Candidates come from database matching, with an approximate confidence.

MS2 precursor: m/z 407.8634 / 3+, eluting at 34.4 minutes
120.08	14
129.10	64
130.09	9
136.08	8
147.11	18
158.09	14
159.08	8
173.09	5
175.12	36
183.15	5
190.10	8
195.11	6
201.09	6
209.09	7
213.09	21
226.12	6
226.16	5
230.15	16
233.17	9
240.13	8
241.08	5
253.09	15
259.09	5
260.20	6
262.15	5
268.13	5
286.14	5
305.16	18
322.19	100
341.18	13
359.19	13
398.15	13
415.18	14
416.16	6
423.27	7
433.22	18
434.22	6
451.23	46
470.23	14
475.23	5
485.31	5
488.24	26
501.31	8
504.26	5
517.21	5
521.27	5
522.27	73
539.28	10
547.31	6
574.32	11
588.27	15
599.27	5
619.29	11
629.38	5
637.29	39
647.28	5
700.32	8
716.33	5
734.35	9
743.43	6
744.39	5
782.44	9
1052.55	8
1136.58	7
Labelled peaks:
| m/z | ion |
|---|---|
| 175.12 | y_1 +R |
| 322.19 | y_2 +F |
| 451.23 | y_3 +E |
| 226.12 | y_3++ |
| 522.27 | y_4 +A |
| 637.29 | y_5 +D |
| 734.35 | y_6 +P |
| 230.15 | b_2 +TK |
| 359.19 | b_3 +E |
| 488.24 | b_4 +E |
| 700.32 | b_6 +PD |
| 158.09 | y_1-NH3 |
| 305.16 | y_2-NH3 |
| 433.22 | y_3-H2O |
| 504.26 | y_4-H2O |
| 619.29 | y_5-H2O |
| 716.33 | y_6-H2O |
| 341.18 | b_3-H2O |
| 470.23 | b_4-H2O |
| 173.09 | internal AE-CO |
| 201.09 | internal AE |
| 213.09 | internal PD |
| 241.08 | internal EE-H2O |
| 259.09 | internal EE |
| 120.08 | F immonium |
Match: TKEEPDAEFR
Certainty: 0.99
Modified residues: none
Error: +0.8 ppm
Explained intensity: 60%
Measured neutral mass: 1220.568 Da
Order taken from the database: T1-K2

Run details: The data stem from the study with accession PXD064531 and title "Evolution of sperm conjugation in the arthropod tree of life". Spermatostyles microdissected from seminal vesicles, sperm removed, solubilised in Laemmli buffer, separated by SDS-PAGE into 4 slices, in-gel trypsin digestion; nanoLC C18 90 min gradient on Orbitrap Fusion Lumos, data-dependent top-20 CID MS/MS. Sample details: organism: Cuerna striata; material: spermatostyles (pooled from several males); extract: SDS-PAGE gel slice, in-gel tryptic digest; fraction: gel slice 3. For digestion, trypsin was used. Instrument | Orbitrap Fusion Lumos.